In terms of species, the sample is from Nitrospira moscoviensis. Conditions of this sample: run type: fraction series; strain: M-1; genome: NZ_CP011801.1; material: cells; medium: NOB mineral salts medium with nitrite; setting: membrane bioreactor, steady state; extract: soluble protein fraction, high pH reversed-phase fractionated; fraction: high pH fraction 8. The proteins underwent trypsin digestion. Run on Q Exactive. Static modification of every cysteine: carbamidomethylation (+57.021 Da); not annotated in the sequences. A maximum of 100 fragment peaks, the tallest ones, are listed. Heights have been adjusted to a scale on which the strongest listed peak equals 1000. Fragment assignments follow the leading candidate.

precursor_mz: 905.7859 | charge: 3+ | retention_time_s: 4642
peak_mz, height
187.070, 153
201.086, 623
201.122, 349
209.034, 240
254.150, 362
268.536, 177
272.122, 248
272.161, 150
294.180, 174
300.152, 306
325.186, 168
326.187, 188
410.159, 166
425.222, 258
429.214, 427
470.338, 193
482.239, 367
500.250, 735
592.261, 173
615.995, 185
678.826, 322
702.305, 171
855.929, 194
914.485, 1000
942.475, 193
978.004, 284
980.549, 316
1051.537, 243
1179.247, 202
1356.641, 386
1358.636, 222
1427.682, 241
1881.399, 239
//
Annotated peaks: 187.070 = b2; 272.161 = a3; 300.152 = b3; 855.929 = y16(2+); 914.485 = y8; 1051.537 = y9
Candidate sequences:
1. EGLYAVEKDFAALDAAHPTGHVTFR: 0.60
2. none of these: 0.40
Measured neutral mass: 2714.336 Da